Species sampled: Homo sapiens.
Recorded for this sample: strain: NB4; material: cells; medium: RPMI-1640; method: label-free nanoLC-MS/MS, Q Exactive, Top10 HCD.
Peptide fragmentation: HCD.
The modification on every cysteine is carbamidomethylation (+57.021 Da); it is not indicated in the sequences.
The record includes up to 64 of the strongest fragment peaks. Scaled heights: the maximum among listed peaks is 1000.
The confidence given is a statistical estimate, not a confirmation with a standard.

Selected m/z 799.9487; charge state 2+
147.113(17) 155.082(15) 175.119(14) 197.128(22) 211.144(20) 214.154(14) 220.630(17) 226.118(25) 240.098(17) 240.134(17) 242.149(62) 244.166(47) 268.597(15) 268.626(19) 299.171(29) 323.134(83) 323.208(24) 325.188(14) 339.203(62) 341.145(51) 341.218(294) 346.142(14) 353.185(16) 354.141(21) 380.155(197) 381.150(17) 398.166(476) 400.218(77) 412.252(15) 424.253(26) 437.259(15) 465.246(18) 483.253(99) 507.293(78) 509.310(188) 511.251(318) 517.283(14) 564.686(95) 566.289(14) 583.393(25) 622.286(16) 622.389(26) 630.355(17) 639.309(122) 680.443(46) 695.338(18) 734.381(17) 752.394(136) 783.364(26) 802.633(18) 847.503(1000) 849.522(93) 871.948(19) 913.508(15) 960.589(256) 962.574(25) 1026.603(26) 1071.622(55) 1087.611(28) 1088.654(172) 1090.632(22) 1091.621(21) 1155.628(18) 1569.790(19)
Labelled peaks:
m/z 147.113: y1 +K
m/z 244.166: y2 +P
m/z 341.218: y3 +P
m/z 412.252: y4 +A
m/z 509.310: y5 +P
m/z 622.389: y6 +L
m/z 847.503: y8 +PQ
m/z 424.253: y8²⁺
m/z 960.589: y9 +I
m/z 1088.654: y10 +Q
m/z 240.098: b2 +[Gln->pyro-Glu]-QQ
m/z 341.145: b3 +T
m/z 398.166: b4 +G
m/z 511.251: b5 +L
m/z 639.309: b6 +Q
m/z 752.394: b7 +I
m/z 323.208: y3-H2O
m/z 1071.622: y10-NH3
m/z 323.134: b3-H2O
m/z 380.155: b4-H2O
m/z 622.286: b6-NH3
m/z 734.381: b7-H2O
m/z 483.253: a5
m/z 211.144: internal IP
m/z 214.154: internal LQ-CO
m/z 226.118: internal PQ
m/z 242.149: internal LQ
m/z 299.171: internal GLQ
m/z 339.203: internal QIP
m/z 400.218: internal QTGL
m/z 507.293: internal PQLPA
Interpretation: [Gln->pyro-Glu]-QQTGLQIPQLPAPPK
How sure: confident
Also possible: none
Modifications: cyclisation to pyroglutamate on the N-terminus
Chemical formula: C73H119N19O21
Explained intensity: 83%
Bond coverage: 12 of 14
Precursor neutral mass: 1597.883 Da
Residues whose order the peaks leave open: Q1-Q2, P8-Q9